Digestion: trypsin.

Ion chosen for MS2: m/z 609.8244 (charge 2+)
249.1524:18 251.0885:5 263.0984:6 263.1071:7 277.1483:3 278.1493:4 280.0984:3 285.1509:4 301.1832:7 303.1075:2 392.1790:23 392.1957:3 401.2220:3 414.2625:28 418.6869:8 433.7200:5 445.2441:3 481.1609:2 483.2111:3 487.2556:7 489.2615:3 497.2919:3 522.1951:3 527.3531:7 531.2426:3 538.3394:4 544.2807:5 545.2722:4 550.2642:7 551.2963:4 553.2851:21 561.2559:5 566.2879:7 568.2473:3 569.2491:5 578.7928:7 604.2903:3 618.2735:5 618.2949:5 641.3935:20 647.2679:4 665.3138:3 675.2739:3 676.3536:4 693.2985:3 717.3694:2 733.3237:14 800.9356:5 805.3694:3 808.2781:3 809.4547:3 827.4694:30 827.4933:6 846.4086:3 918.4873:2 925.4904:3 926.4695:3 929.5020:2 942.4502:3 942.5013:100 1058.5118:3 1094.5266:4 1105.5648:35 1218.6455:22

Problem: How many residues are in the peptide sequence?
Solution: It has 10 residues.

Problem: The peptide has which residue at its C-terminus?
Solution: That is lysine (K).

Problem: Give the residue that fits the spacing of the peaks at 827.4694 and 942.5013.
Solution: The difference is 115.0319, which corresponds to aspartate (D), residue mass 115.0269.

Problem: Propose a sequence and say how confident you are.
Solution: LYDWNILGPK (confidence 0.99)

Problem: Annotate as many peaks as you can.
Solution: y3 at 301.1832 | b3 at 392.1790 | y5 at 527.3531 | y9-H2O(2+) at 544.2807 | y9(2+) at 553.2851 | y6 at 641.3935 | b5-NH3 at 675.2739 | y7 at 827.4694 | y8 at 942.5013 | y9 at 1105.5648 | parent at 1218.6455

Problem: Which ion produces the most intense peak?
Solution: mz=942.5013; ion=y8; description=the last 8 residues (DWNILGPK), charge 1+

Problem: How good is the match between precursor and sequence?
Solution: The calculated value is m/z 609.8295, and the resulting error is -8.4 ppm.

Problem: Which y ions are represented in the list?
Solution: y3, y5, y6, y7, y8 and y9.